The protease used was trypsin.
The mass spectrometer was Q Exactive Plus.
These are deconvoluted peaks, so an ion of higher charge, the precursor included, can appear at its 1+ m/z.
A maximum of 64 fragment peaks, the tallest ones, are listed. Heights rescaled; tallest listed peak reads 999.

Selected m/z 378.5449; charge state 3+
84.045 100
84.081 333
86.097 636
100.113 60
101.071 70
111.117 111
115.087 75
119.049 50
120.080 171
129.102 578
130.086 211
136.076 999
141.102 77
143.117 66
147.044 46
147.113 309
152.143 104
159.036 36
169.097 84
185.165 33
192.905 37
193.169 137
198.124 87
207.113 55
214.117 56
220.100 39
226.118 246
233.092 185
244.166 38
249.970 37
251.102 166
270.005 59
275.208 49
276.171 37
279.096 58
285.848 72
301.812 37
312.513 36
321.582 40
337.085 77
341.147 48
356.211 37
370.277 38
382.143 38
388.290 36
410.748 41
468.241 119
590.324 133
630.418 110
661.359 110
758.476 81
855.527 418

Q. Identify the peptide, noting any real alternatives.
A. YDPQIEIKK (prob. 0.99)

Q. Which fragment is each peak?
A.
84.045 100 imm. E-H2O
84.081 333 imm. K-NH3
86.097 636 imm. L/I
100.113 60 ?
101.071 70 imm. Q
111.117 111 ?
115.087 75 ?
119.049 50 ?
120.080 171 ?
129.102 578 y1-H2O
130.086 211 y1-NH3
136.076 999 imm. Y
141.102 77 ?
143.117 66 ?
147.044 46 ?
147.113 309 y1
152.143 104 ?
159.036 36 ?
169.097 84 ?
185.165 33 ?
192.905 37 ?
193.169 137 ?
198.124 87 int PQ-CO
207.113 55 ?
214.117 56 ?
220.100 39 ?
226.118 246 int PQ
233.092 185 ?
244.166 38 ?
249.970 37 ?
251.102 166 a2
270.005 59 ?
275.208 49 y2
276.171 37 ?
279.096 58 b2
285.848 72 y7^3
301.812 37 ?
312.513 36 ?
321.582 40 ?
337.085 77 ?
341.147 48 int DPQ
356.211 37 ?
370.277 38 ?
382.143 38 ?
388.290 36 y3
410.748 41 ?
468.241 119 int PQIE
590.324 133 ?
630.418 110 y5
661.359 110 ?
758.476 81 y6
855.527 418 y7